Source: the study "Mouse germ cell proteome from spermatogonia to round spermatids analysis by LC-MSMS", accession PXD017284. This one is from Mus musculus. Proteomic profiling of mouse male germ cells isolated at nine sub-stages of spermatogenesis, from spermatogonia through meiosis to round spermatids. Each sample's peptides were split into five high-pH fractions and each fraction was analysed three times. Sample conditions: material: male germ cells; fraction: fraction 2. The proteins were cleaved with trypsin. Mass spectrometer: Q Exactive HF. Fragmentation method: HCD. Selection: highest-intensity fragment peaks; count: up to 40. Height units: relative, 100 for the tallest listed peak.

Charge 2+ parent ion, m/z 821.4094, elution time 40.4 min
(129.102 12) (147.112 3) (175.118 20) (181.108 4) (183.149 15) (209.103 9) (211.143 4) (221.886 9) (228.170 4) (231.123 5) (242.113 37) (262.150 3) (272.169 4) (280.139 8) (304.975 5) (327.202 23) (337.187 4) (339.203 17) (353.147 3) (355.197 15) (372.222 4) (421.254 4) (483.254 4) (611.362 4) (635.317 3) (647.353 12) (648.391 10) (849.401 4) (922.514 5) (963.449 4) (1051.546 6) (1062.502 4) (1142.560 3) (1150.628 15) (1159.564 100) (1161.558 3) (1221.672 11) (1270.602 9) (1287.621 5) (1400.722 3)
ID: SGPLQPVNSDSALNSR (prob. 99%)
Calculated monoisotopic mass: 1640.8118 Da | Precursor error: -4.6 ppm | Backbone bonds with an ion: 9 of 15 | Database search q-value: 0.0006 | Source protein: Rac GTPase-activating protein 1 (Racgap1, Q9WVM1) | Protein positions: 250-265 | Species: Mus musculus | Observed mass: 1640.804 Da
Peak assignments: 175.118 = y(1) | 183.149 = internal PL-CO | 211.143 = internal PL | 242.113 = b(3) | 262.150 = y(2) | 327.202 = a(4) | 337.187 = b(4)-H2O | 339.203 = internal PLQ | 355.197 = b(4) | 483.254 = b(5) | 635.317 = y(12)-H2O++ | 647.353 = y(6) | 849.401 = y(8) | 963.449 = y(9) | 1062.502 = y(10) | 1159.564 = y(11) | 1270.602 = y(12)-NH3 | 1287.621 = y(12) | 1400.722 = y(13)